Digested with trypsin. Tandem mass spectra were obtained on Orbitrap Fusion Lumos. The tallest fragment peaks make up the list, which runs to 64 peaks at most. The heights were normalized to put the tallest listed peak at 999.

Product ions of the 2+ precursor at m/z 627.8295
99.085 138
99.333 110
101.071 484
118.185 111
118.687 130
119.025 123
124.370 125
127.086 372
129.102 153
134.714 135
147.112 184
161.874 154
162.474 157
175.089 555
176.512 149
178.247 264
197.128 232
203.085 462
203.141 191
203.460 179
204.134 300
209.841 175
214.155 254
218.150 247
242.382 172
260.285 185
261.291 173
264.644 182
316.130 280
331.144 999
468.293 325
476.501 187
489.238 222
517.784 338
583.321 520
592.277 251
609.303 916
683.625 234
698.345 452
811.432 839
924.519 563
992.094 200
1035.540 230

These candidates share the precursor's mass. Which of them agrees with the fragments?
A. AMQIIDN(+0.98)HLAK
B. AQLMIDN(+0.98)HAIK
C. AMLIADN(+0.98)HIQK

Option A: AMQIIDN(+0.98)HLAK. The b and y ions that match come to 9 for A, 5 for B and 2 for C.

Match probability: 0.99
Peak labels:
Q immonium 101.071
y1-H2O+ 129.102
y1+ 147.112
a2+ 175.089
b2+ 203.085
y2+ 218.150
b3+ 331.144
y4+ 468.293
y9-H2O++ 517.784
y5+ 583.321
y6+ 698.345
y7+ 811.432
y8+ 924.519
y9-NH3+ 1035.540